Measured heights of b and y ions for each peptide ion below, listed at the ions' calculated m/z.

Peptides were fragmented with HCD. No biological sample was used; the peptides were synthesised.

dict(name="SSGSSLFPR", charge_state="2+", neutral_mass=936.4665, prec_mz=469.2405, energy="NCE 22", MZ=[175.071,175.119,232.093,272.172,310.182,319.125,353.698,382.208,406.157,419.240,425.725,519.241,532.324,619.356,666.309,706.388,763.410,850.442], I=[61,4,8,33,2,15,3,4,4,50,11,6,28,48,3,24,100,5], assignment=["b2","y1","b3","y2","y5^2+","b4","y6^2+","y7^2+","b5","y3","y8^2+","b6","y4","y5","b7","y6","y7","y8"])

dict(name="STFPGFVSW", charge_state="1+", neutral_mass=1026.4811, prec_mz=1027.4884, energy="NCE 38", MZ=[189.087,205.097,292.129,336.155,391.198,490.230,637.298,692.340], I=[12,78,100,6,24,10,3,28], assignment=["b2","y1","y2","b3","y3","b5","b6","y6"])

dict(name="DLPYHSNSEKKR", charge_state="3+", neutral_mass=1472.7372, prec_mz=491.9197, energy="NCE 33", MZ=[175.119,216.158,229.118,303.214,324.195,326.171,381.217,424.733,431.309,493.262,560.352,574.794,623.320,647.383,761.426,848.458,985.517,1148.581], I=[9,2,8,3,1,1,1,10,5,71,2,35,100,4,7,22,6,1], assignment=["y1","y3^2+","b2","y2","y5^2+","b3","y6^2+","y7^2+","y3","y8^2+","y4","y9^2+","y10^2+","y5","y6","y7","y8","y9"])

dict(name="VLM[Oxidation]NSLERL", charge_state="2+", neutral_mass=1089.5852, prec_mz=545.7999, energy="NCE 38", MZ=[132.102,213.160,288.203,417.246,530.330,617.362,731.405,878.440], I=[50,31,22,27,29,42,100,39], assignment=["y1","b2","y2","y3","y4","y5","y6","y7"])

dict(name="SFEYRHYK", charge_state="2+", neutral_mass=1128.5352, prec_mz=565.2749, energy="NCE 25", MZ=[147.113,235.108,310.176,364.150,383.703,410.690,447.235,448.225,492.222,521.759,603.336,683.315,766.399,820.374,895.442,983.437], I=[51,52,71,24,31,24,16,50,72,32,15,27,51,100,80,72], assignment=["y1","b2","y2","b3","y5^2+","b6^2+","y3","y6^2+","b7^2+","y7^2+","y4","b5","y5","b6","y6","b7"])

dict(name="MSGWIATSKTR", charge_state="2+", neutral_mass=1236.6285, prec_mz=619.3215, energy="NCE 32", MZ=[175.119,219.080,276.101,276.167,296.674,332.193,388.735,404.262,462.181,481.775,491.294,510.285,553.801,575.265,592.341,663.378,776.462,962.542,1019.563,1106.595], I=[9,11,12,5,1,2,7,3,16,5,10,14,19,4,29,100,65,7,15,11], assignment=["y1","b2","b3","y2","y5^2+","y6^2+","y7^2+","y3","b4","y8^2+","y4","y9^2+","y10^2+","b5","y5","y6","y7","y8","y9","y10"])

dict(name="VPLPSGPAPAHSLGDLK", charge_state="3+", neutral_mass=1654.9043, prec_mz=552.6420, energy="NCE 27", MZ=[147.113,197.128,260.197,310.213,375.224,385.214,407.265,420.732,432.245,469.259,494.297,504.777,512.782,551.319,553.304,556.298,581.814,612.840,625.330,632.361,641.351,673.857,698.865,719.409,730.399,755.407,769.420,778.925,840.457,887.499,937.510,1008.547,1024.557,1105.600,1162.621,1249.654,1346.706], I=[8,44,54,23,1,6,1,1,2,8,1,1,4,2,24,3,10,1,9,7,1,100,21,4,17,1,3,4,1,2,4,1,1,1,1,1,1], assignment=["y1","b2","y2","b3","y3","y7^2+","b4","y8^2+","y4","y9^2+","b5","y10^2+","b11^2+","b6","y11^2+","b12^2+","y12^2+","b13^2+","y13^2+","y6","b14^2+","y14^2+","b15^2+","b8","y15^2+","b16^2+","y7","y16^2+","y8","b10","y9","y10","b11","y11","y12","y13","y14"])

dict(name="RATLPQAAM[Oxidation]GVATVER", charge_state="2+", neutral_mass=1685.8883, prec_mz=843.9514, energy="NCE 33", MZ=[175.119,228.146,304.162,329.193,403.230,405.235,442.277,478.753,504.278,507.263,556.798,575.315,592.316,623.316,642.840,667.389,674.383,679.858,731.405,738.426,809.463,956.498,1013.520,1112.588,1183.625,1245.626,1284.673,1530.794], I=[100,4,7,9,10,6,28,5,5,6,6,5,2,8,3,11,3,3,17,8,14,10,4,7,3,9,5,5], assignment=["y1","b2","y2","b3","y3","b8^2+","b4","b9^2+","y4","b10^2+","b11^2+","y5","b12^2+","y12^2+","b13^2+","b6","y6","y13^2+","y7","b7","b8","b9","b10","b11","b12","y12","b13","y15"])

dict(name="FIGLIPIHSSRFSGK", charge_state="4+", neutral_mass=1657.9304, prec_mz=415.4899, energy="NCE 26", MZ=[147.113,204.134,261.160,302.491,318.181,372.537,384.704,410.231,438.235,453.233,466.933,509.775,544.349,558.301,611.359,614.844,671.385,681.368,699.896,768.400,905.459,1018.543,1115.596], I=[4,1,7,1,1,14,2,6,1,24,3,5,1,100,1,18,1,2,7,5,5,1,1], assignment=["y1","y2","b2","y8^3+","b3","y10^3+","y7^2+","y11^3+","y4","y8^2+","y13^3+","y9^2+","b5","y10^2+","b11^2+","y11^2+","y12^2+","y6","y13^2+","y7","y8","y9","y10"])